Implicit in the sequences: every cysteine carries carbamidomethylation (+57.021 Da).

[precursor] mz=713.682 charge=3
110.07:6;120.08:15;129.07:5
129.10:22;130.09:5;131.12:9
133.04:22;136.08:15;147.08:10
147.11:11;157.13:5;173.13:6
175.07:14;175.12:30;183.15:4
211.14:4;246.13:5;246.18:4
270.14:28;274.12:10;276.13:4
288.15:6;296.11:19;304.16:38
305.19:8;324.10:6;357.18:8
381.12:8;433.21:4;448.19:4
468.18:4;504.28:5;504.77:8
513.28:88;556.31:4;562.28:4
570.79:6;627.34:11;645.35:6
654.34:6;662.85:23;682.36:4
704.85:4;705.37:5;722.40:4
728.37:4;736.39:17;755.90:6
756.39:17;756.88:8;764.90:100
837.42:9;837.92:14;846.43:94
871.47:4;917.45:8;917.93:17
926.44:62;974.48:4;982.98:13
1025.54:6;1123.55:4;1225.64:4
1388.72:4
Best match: SSLCYGFALDHSRLVEER
Confidence in the match: secure
Mods: only the fixed ones | Monoisotopic mass: 2138.0215 Da | Stretches of unproven order: H11-R13, L14-V15
Peak assignments:
mz,ion
175.12,y1
304.16,y2
433.21,y3
645.35,y5
1025.54,y8
513.28,y8^2
570.79,y9^2
627.34,y10^2
662.85,y11^2
736.39,y12^2
764.90,y13^2
846.43,y14^2
926.44,y15^2
175.07,b2
288.15,b3
448.19,b4
871.47,y7-NH3
504.28,y8-H2O^2
504.77,y8-NH3^2
1123.55,y9-NH3
562.28,y9-NH3^2
654.34,y11-NH3^2
755.90,y13-H2O^2
756.39,y13-NH3^2
837.42,y14-H2O^2
917.45,y15-H2O^2
917.93,y15-NH3^2
270.14,b3-H2O
147.08,a2
246.13,internal-LC-CO
274.12,internal-LC
276.13,internal-GFA
296.11,internal-CY-CO
324.10,internal-CY
381.12,internal-CYG
110.07,imm(H)
120.08,imm(F)
133.04,imm(C(cam))
136.08,imm(Y)
837.92,y14-H2O^2 13C

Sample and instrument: Conditions of this sample: run type: standard. Fragment ions were generated by HCD. Sample: chemically synthesised peptides.